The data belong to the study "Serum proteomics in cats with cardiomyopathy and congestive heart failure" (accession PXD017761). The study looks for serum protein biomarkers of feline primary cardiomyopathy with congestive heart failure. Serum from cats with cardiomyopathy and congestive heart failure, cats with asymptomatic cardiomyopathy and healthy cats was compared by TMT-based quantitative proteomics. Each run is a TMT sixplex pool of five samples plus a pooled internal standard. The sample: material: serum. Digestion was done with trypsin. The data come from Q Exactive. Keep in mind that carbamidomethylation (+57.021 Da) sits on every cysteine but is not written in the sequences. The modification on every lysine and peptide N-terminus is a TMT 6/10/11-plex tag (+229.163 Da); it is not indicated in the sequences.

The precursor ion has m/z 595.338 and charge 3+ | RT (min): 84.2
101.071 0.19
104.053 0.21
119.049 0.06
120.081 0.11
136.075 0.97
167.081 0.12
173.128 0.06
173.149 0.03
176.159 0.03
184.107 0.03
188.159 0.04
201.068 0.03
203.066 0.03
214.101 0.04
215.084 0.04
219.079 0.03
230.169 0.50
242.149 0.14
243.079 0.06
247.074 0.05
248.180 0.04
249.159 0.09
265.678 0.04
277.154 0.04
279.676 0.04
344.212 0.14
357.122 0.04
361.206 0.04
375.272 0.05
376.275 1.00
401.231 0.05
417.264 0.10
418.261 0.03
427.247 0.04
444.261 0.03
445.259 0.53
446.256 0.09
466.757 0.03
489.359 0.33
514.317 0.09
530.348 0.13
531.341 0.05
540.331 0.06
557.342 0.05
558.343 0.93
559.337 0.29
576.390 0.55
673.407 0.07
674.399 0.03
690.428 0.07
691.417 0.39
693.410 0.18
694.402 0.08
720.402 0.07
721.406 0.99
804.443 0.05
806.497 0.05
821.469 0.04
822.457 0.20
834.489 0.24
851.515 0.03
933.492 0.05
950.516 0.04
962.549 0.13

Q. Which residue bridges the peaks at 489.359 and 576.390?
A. Gap: 87.031 | Match: serine (S) | Residue mass: 87.032

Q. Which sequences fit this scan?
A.
- NTLYLQMDSLK (high, 99%)

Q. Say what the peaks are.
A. imm. Q 101.071, imm. M 104.053, imm. Y 136.075, int. DS 203.066, int. MD-CO 219.079, whole tag 230.169, int. LQ 242.149, int. MD 247.074, int. LY-CO 249.159, int. LY 277.154, b1 344.212, y1 376.275, a2 417.264, b2-H2O 427.247, b2 445.259, y6-H2O^2 466.757, y2 489.359, a3 530.348, b3-H2O 540.331, b3 558.343, y3 576.390, y4-H2O 673.407, y4 691.417, a4 693.410, b4 721.406, y5-H2O 804.443, a5 806.497, y5 822.457, b5 834.489, y6-NH3 933.492, y6 950.516, b6 962.549

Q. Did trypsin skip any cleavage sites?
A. Count: 0.